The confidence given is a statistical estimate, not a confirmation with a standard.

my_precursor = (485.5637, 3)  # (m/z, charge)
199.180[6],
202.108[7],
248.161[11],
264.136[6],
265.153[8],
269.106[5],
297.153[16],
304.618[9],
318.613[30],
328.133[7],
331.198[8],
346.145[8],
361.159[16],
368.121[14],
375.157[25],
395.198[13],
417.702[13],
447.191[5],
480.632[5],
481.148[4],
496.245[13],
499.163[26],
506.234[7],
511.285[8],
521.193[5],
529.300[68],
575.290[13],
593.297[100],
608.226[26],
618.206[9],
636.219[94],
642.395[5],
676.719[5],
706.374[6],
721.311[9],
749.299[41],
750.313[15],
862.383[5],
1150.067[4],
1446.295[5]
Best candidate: DDHMHLIPTM(ox)TK
Estimated probability: 99%
PTMs: oxidation on M10
Intensity explained: 84%
Species: Homo sapiens
Measured neutral mass: 1453.669 Da
Cleavage: one end was not made by the enzyme
Order taken from the database: D1-H3, T11-K12
Fragment ions:
199.180[6] "?",
202.108[7] "?",
248.161[11] "y2",
264.136[6] "?",
265.153[8] "y5-CH4SO 2+",
269.106[5] "int(HM)",
297.153[16] "y5 2+",
304.618[9] "?",
318.613[30] "b5 2+",
328.133[7] "int(PTM(ox)-H2O)",
331.198[8] "y3-CH4SO",
346.145[8] "int(PTM(ox))",
361.159[16] "?",
368.121[14] "b3",
375.157[25] "b6 2+",
395.198[13] "y3",
417.702[13] "?",
447.191[5] "int(PTM(ox)T)",
480.632[5] "?",
481.148[4] "b4-H2O",
496.245[13] "y4",
499.163[26] "b4",
506.234[7] "?",
511.285[8] "?",
521.193[5] "int(DHMH)",
529.300[68] "y5-CH4SO",
575.290[13] "y5-H2O",
593.297[100] "y5",
608.226[26] "a5",
618.206[9] "b5-H2O",
636.219[94] "b5",
642.395[5] "?",
676.719[5] "?",
706.374[6] "y6",
721.311[9] "a6",
749.299[41] "b6",
750.313[15] "?",
862.383[5] "b7",
1150.067[4] "?",
1446.295[5] "?"

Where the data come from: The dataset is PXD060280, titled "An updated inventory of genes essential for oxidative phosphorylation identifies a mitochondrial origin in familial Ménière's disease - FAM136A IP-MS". Origin (species): Homo sapiens. Proteolysis was carried out with trypsin. Instrument and fragmentation method: Orbitrap Exploris 480, HCD.